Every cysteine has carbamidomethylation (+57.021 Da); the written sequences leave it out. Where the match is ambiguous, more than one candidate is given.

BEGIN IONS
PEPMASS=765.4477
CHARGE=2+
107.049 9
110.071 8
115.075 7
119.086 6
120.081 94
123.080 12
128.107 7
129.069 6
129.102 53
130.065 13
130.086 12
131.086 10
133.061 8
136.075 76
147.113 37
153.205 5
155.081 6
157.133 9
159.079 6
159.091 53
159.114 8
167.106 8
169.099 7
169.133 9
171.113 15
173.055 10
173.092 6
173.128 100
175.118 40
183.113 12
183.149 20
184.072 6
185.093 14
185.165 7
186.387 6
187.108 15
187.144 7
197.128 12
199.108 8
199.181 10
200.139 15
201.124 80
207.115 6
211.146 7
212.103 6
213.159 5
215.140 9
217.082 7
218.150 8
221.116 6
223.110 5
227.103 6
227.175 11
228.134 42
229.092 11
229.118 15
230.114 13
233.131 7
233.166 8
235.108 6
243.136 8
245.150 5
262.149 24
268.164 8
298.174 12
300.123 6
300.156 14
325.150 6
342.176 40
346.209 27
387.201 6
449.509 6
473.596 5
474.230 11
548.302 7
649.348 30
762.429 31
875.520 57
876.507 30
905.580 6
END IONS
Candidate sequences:
- SILNNIILTTTGAAK 99%
Mods: none
Monoisotopic mass: 1528.8825 Da
Backbone bonds with an ion: 8 of 14
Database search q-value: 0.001
Neutral mass: 1528.881 Da
Peaks accounted for: y1-H2O = 129.10, y1-NH3 = 130.09, y1 = 147.11, a2 = 173.13, b2-H2O = 183.11, y2-H2O = 200.14, b2 = 201.12, internal TGA-H2O = 212.10, y2 = 218.15, internal TGA = 230.11, internal LNN = 342.18, y4 = 346.21, y6 = 548.30, y7 = 649.35, y8 = 762.43, y9 = 875.52

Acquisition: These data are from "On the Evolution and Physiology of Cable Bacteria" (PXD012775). Sample source (organism): Candidatus Electronema. Enzyme: trypsin. The instrument was Q Exactive. Note that fragments of known charge are reported as if singly charged.